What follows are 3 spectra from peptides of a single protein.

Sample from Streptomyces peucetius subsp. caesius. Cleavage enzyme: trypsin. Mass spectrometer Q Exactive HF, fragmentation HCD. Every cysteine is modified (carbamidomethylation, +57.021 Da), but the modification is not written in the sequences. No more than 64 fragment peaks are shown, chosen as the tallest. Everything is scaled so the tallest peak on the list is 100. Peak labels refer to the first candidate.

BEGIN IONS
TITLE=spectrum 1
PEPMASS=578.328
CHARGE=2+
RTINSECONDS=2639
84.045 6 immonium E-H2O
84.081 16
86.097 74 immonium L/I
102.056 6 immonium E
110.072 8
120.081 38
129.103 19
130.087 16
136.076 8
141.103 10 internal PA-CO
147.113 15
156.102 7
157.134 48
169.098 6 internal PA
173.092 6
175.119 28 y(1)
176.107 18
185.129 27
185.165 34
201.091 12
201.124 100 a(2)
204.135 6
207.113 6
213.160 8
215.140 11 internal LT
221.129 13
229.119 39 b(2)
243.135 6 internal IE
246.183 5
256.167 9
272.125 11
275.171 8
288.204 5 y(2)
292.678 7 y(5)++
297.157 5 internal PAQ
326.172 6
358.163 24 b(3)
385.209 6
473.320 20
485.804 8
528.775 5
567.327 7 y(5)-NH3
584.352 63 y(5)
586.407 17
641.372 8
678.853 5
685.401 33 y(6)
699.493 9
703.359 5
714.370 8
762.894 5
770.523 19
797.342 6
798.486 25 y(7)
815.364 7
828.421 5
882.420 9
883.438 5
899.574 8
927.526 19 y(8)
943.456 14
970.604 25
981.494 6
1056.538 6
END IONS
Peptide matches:
1. DIELTPAQLR, probability 0.90

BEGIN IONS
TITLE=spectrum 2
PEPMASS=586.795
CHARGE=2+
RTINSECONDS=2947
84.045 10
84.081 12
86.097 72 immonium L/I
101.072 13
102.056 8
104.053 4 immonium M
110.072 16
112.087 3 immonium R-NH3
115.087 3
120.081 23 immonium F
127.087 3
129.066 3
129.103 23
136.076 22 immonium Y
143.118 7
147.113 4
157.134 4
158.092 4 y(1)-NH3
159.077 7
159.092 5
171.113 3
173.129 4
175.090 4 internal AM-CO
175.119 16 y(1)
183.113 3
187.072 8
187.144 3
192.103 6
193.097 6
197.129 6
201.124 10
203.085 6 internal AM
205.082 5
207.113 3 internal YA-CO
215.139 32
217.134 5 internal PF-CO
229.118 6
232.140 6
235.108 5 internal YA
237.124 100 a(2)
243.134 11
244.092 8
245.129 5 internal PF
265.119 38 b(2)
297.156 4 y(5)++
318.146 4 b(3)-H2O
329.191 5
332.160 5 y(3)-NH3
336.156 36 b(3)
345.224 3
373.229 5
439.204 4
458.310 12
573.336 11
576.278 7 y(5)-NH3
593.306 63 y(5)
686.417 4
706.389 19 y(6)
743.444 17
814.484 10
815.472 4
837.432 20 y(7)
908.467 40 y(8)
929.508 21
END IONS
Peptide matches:
1. TYAMLPFSSR, probability 0.99

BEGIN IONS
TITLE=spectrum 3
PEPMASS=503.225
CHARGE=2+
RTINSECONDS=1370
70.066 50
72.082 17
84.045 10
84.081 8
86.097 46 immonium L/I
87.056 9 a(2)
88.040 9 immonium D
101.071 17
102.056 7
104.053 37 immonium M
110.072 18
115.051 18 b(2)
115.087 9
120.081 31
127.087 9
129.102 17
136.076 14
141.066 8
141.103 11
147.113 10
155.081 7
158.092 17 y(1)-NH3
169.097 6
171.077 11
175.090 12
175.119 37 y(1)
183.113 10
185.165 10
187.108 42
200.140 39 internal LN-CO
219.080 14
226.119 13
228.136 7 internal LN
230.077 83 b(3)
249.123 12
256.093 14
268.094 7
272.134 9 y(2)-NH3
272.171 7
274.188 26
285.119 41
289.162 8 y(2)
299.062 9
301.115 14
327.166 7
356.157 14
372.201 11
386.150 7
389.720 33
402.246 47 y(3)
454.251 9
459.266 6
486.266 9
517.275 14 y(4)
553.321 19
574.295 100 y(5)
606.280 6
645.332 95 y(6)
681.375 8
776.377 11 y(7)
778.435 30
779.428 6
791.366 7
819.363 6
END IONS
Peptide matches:
1. GGDMAGDLNR, probability 0.99

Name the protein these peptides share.
S8 family serine peptidase (OGH68_12015, A0ABY6I573).

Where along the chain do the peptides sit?
GGDMAGDLNR (296-305), TYAMLPFSSR (534-543), DIELTPAQLR (613-622).

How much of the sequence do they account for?
They account for 30 of the protein's 1109 residues (3%).